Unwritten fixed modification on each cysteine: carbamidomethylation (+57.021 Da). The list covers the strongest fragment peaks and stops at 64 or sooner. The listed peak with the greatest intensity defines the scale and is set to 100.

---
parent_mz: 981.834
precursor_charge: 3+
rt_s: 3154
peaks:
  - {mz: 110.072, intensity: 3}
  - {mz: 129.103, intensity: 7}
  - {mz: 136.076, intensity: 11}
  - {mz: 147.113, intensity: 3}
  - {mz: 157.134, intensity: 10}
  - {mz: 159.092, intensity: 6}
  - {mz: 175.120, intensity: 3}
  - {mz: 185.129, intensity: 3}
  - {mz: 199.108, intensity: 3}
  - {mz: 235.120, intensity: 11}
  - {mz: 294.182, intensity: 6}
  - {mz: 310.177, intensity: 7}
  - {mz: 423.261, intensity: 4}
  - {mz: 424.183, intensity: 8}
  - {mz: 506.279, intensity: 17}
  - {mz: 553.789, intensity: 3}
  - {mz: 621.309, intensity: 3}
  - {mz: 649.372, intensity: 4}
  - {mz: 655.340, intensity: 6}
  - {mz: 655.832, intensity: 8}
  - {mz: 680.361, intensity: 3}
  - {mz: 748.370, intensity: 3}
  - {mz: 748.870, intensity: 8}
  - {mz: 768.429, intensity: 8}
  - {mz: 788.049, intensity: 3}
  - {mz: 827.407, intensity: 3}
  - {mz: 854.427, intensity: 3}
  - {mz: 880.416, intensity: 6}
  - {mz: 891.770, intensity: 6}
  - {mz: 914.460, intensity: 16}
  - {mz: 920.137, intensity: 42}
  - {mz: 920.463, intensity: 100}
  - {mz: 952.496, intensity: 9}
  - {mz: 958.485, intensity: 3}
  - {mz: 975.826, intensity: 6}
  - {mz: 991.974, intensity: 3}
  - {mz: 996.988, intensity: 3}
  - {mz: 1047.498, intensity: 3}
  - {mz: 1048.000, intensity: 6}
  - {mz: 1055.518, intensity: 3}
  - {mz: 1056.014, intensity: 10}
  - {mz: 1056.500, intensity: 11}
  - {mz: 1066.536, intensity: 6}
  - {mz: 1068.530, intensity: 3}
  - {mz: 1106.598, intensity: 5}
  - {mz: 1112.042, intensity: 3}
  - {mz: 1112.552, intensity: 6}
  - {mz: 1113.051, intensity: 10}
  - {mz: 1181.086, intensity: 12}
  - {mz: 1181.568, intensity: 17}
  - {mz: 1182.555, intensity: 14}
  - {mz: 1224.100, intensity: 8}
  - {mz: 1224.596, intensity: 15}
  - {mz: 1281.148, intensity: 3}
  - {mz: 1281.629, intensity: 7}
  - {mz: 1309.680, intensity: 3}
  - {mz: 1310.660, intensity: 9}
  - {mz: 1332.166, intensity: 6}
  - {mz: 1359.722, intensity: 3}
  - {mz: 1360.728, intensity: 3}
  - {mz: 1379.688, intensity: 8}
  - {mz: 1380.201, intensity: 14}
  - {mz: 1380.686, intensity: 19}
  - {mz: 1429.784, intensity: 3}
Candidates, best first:
#1 ALPTLSHIQEAQSAWKDDFALN(deam)SMLR	98%
Share of listed intensity explained: 53% | Backbone bonds with an ion: 14 of 25 | Protein's organism: Homo sapiens | Observed mass: 2942.480 Da
Assigned peaks: [(920.46, "y24^3+"), (506.28, "y4"), (1224.60, "y21^2+"), (1380.20, "y24^2+"), (1182.56, "y10"), (1181.09, "y20^2+"), (1056.01, "y18^2+"), (157.13, "a2"), (1113.05, "y19^2+ iso1"), (952.50, "y8"), (1310.66, "y11"), (655.83, "y11^2+"), (748.87, "y12^2+"), (159.09, "imm W"), (1112.55, "y19^2+"), (975.83, "parent-18^3+"), (1048.00, "y18-17^2+ iso1"), (649.37, "PTLSHI internal"), (185.13, "b2"), (1047.50, "y18-17^2+"), (621.31, "y5"), (175.12, "y1"), (110.07, "imm H"), (680.36, "b13-17^2+"), (1281.15, "y22^2+"), (1360.73, "b13-17 iso1"), (991.97, "y17^2+"), (1429.78, "b14-18"), (1359.72, "b13-17")]

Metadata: The sample is from Homo sapiens. Digestion enzyme: trypsin. Fragmentation type: HCD.